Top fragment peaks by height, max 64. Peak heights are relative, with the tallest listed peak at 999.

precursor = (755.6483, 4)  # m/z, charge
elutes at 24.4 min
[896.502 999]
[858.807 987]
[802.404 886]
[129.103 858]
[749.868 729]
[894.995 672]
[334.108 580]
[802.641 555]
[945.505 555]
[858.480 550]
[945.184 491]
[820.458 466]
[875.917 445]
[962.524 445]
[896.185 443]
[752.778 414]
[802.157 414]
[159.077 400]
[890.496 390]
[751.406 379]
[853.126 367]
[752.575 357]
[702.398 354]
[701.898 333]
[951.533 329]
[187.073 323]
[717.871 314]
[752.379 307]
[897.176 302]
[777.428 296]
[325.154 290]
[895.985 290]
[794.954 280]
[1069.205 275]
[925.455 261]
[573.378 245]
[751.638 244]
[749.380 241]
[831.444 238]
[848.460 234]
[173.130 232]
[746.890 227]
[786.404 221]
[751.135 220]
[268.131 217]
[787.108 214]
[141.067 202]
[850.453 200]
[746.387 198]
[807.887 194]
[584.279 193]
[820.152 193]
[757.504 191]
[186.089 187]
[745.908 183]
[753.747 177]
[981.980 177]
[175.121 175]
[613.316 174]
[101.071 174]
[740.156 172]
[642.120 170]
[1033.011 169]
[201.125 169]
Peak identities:
101.071 → immonium Q
129.103 → y1-H2O
159.077 → a2
187.073 → b2
334.108 → b3
573.378 → y5
701.898 → y13 2+
702.398 → y13 2+ 13C
751.135 → prec-H2O 4+
751.406 → prec-NH3 4+
753.747 → y21 3+
757.504 → y7
794.954 → y15 2+
820.458 → y23 3+
850.453 → y16-H2O 2+
858.480 → y24 3+
858.807 → y24 3+ 13C
894.995 → y17 2+
925.455 → b26 3+
945.184 → y26 3+
951.533 → y18 2+
Possible sequences:
#1 GEM[Oxidation]LNTVDNKIAESVSSDKDIAIAQKVK (0.90)
Mods: oxidation on M3
Elemental formula: C127H219N35O47S
Theoretical neutral mass: 3018.5543 Da
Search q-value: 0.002
Precursor neutral mass: 3018.564 Da

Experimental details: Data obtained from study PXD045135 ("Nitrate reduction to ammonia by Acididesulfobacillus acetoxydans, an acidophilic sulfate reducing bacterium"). The sample derives from Acididesulfobacillus acetoxydans. Sample details: strain: DSM 29876; material: cells; medium: anoxic basal medium with glycerol and yeast extract; time: mid-exponential phase; treatment: sulfate as electron acceptor (20 mM sulfate). Digestion protease: trypsin. Fragmentation: HCD; instrument: Orbitrap Exploris 480.